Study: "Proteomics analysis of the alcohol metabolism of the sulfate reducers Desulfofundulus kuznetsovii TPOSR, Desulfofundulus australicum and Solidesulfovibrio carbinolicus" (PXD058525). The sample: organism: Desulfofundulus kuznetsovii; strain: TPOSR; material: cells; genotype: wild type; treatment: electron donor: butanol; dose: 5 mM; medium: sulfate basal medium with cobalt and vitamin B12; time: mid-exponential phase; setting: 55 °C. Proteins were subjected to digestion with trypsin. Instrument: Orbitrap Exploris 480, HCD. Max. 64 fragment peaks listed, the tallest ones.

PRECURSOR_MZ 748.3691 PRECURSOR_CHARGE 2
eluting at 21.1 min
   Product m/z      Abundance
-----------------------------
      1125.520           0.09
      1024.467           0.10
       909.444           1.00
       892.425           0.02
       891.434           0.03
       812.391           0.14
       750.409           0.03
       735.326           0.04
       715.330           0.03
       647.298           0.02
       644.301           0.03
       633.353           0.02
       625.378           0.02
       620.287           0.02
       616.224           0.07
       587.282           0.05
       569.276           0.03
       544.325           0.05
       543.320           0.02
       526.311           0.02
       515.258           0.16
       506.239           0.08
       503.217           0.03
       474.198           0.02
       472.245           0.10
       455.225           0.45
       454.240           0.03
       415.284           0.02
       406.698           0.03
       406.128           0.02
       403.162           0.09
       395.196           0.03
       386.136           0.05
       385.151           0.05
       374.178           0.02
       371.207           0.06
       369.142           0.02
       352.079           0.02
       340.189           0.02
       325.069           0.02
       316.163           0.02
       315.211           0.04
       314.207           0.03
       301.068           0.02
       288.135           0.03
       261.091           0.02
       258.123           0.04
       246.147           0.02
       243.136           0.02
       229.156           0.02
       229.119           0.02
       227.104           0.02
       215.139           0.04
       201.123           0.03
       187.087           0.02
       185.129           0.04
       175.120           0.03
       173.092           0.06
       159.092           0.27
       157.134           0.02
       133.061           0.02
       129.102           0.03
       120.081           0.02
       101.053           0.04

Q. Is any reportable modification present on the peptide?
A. No, none to report.

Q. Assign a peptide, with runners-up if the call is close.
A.
#1 LAWTDPPAEPGADR: 90%

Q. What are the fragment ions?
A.
a2	157.134
immonium W	159.092
y1	175.120
b2	185.129
int(EP)	227.104
int(AW)	258.123
int(WT)	288.135
b3	371.207
int(WTD-H2O)	385.151
int(PPAE)	395.196
int(WTD)	403.162
y8 2+	406.698
y9 2+	455.225
int(AWTD)	474.198
y5	515.258
b5-H2O	569.276
b5	587.282
y6	644.301
y12-H2O 2+	647.298
y8	812.391
y9-H2O	891.434
y9-NH3	892.425
y9	909.444
y10	1024.467
y11	1125.520

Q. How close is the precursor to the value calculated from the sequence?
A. The theoretical m/z is 748.3624, which gives an error of +8.9 ppm.